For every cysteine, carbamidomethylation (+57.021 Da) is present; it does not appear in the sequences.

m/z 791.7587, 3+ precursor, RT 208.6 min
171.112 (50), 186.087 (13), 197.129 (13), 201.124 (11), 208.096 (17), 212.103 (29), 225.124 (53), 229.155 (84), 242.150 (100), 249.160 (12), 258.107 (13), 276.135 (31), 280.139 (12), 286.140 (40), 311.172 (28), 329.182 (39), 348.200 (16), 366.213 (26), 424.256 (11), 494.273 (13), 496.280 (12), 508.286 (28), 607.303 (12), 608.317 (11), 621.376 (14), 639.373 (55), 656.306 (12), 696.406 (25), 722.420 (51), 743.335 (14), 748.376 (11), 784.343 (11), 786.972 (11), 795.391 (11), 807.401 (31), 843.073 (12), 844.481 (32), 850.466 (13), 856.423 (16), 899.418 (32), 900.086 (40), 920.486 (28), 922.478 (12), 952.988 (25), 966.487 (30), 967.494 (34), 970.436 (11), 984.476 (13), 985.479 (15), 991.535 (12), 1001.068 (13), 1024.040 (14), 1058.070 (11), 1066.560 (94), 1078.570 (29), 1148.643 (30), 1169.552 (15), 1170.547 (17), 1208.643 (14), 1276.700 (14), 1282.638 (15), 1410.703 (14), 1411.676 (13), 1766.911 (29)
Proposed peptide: LQSLFEEHLQGQLQTLAAHPI, probability 99%
Elemental formula: C107H169N29O32
Monoisotopic mass: 2372.2488 Da
Mass error: +2.3 ppm
Explained intensity: 44%
Bond coverage: 12 of 20
Source protein: Nucleolar protein 9 (NOP9, Q86U38)
Position in protein: 344-364
Organism: Homo sapiens
Neutral mass: 2372.254 Da
Explained peaks:
internal-QG	186.09
internal-SL	201.12
b2-NH3	225.12
y2	229.16
b2	242.15
internal-AAH	280.14
b3-H2O	311.17
b3	329.18
y3	366.21
b4-H2O	424.26
y5	508.29
y6	621.38
y7	722.42
b8	984.48
b8 M+1	985.48
y19^2	1066.56
y11	1148.64
y12	1276.70
b11	1282.64
b12	1410.70
y16-H2O	1766.91

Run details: Species: Homo sapiens. Experimental condition: material: peripheral blood mononuclear cell nuclear extract; treatment: none (nuclear proteome); extract: nuclear extract, FASP digest; method: label-free, SAX fractionation; fraction: SAX pH 4. Acquired with HCD fragmentation.